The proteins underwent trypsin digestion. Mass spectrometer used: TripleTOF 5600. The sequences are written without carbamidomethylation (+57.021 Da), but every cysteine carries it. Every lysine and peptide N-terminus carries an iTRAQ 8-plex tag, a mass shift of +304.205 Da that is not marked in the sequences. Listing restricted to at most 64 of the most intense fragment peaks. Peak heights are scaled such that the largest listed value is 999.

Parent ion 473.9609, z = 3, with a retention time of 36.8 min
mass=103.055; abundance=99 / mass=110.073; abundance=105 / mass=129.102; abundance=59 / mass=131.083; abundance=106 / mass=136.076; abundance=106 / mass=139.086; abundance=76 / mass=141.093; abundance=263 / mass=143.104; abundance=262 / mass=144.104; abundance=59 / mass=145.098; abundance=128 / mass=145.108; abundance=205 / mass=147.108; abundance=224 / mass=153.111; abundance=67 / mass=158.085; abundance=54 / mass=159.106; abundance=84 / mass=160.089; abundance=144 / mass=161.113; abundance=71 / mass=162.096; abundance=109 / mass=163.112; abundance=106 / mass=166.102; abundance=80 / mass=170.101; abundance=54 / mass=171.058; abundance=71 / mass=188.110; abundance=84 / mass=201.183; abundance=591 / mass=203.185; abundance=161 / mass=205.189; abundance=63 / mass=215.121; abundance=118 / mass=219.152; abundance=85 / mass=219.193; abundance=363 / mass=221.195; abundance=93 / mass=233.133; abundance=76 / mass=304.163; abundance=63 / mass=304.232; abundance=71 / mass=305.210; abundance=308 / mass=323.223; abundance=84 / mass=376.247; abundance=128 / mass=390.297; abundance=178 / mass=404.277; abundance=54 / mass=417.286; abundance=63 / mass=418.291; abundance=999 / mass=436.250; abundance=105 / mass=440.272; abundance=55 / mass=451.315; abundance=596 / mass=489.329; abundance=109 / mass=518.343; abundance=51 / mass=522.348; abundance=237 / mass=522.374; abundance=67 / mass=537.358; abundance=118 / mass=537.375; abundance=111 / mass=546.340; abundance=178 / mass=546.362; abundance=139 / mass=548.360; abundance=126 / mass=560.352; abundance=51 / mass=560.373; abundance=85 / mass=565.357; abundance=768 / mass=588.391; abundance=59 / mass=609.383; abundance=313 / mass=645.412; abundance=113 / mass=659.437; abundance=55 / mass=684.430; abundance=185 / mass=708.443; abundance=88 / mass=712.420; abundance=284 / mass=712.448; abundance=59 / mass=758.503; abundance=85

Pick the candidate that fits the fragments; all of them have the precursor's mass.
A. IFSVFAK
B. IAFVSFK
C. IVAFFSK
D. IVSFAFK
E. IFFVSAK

Answer: E, IFFVSAK. Matches among the b and y ions: 4 for A, 3 for B, 3 for C, 2 for D and 7 for E.

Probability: 99%
Labelled peaks: 305.210 tag ion; 390.297 a1+; 418.291 b1+; 451.315 y1+; 522.348 y2+; 537.375 a2+; 565.357 b2+; 609.383 y3+; 684.430 a3+; 708.443 y4+; 712.420 b3+